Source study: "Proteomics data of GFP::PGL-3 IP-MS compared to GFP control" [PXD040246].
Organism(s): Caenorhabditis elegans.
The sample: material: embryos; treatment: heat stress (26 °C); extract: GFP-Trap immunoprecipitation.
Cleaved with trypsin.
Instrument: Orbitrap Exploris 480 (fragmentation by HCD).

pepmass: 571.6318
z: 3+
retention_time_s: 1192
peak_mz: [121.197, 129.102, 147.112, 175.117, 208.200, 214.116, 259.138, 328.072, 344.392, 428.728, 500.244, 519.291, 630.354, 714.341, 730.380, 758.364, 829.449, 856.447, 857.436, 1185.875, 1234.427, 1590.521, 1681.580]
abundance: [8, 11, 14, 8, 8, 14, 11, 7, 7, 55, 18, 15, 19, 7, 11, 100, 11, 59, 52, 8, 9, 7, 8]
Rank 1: IREETEVPENQLQK [90%]
Modifications: none; Elemental formula: C72H121N21O27; Theoretical neutral mass: 1711.8741 Da; Precursor mass error: -0.3 ppm; Bonds covered: 4 of 13; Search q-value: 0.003; Species: Caenorhabditis elegans; Observed mass: 1711.874 Da; Residues whose order the peaks leave open: I1-E6, P8-E9, N10-Q13
Fragment annotation: [(147.112, "y1"), (630.354, "y5"), (856.447, "y7"), (428.728, "y7^2"), (758.364, "b6"), (857.436, "b7"), (129.102, "y1-H2O")]